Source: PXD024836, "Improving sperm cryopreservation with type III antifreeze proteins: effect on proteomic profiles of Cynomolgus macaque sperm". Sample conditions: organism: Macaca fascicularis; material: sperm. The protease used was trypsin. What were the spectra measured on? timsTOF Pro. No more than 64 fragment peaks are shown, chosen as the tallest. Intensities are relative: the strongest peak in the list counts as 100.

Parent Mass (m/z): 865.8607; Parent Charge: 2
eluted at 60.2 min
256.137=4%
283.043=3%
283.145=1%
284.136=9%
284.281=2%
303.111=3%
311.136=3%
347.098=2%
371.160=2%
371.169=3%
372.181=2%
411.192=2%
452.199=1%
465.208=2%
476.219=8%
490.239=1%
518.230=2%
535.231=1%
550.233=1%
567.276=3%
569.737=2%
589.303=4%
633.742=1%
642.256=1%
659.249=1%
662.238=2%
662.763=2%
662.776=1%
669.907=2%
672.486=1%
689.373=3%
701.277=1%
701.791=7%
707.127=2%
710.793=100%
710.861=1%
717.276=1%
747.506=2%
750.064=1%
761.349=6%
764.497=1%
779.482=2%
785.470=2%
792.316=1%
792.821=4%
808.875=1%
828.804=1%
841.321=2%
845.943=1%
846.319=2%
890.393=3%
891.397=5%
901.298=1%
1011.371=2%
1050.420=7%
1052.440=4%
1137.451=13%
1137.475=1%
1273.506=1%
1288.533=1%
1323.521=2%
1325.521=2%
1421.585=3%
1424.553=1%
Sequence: FYPWSC(+57.02)EGDIWDR (very high, 99%)
PTMs: carbamidomethylation on C6; Elemental formula: C80H103N19O23S; Share of listed intensity explained: 65%; Bond coverage: 8 of 12; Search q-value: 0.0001; Precursor neutral mass: 1729.707 Da; Cleavage: one end was not made by the enzyme
What each peak is: [(283.145, "a2"), (284.136, "int PW"), (311.136, "b2"), (347.098, "int C(+57.02)EG"), (371.169, "int PWS"), (476.219, "y3"), (589.303, "y4"), (701.791, "y11-H2O²⁺"), (710.793, "y11²⁺"), (761.349, "y6"), (841.321, "b6"), (890.393, "y7"), (1050.420, "y8"), (1137.451, "y9"), (1323.521, "y10")]